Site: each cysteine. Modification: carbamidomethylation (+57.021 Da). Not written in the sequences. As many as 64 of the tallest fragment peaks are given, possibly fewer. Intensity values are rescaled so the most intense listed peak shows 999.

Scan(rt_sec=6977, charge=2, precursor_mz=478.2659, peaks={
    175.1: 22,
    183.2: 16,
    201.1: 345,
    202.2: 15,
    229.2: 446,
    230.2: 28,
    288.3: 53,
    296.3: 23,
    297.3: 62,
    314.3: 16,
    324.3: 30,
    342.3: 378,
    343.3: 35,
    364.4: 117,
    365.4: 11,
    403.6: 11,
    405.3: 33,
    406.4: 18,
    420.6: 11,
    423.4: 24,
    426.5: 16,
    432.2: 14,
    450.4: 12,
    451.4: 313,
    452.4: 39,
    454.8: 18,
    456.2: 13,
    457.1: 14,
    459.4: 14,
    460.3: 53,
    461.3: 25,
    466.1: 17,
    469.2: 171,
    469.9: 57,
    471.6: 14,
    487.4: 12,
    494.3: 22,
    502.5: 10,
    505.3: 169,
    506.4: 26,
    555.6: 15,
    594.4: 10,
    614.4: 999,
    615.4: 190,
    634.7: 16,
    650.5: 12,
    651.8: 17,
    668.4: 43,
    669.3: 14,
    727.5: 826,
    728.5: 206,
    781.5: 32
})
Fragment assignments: 175.1 is y1, 288.3 is y2, 451.4 is y3, 614.4 is y4, 727.5 is y5, 364.4 is y5 2+, 229.2 is b2, 342.3 is b3, 505.3 is b4, 668.4 is b5, 781.5 is b6, 324.3 is b3-H2O, 201.1 is a2, 469.2 is prec-H2O 2+, 452.4 is y3 M+1, 506.4 is b4 M+1, 615.4 is y4 M+1, 669.3 is b5 M+1, 728.5 is y5 M+1
Likeliest peptide: DLLYYLR
Confidence: high
Molecular formula: C46H70N10O12
Calculated mass: 954.5175 Da
Mass error: -0.2 ppm
Backbone bonds with an ion: 5 of 6
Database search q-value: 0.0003
Order not shown by the fragments: D1-L2

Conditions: The sample was taken from Magallana gigas. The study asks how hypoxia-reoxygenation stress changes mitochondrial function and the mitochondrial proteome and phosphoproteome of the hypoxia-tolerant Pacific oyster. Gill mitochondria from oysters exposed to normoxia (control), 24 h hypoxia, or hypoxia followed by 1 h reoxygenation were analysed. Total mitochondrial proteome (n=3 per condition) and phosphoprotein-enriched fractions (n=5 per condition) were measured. Sample details: material: gill mitochondria; extract: phosphoprotein-enriched mitochondrial proteins. The peptides come from proteins digested with trypsin. Fragment ions were generated by CID. Fragment masses are of low resolution, good to about 0.5 m/z.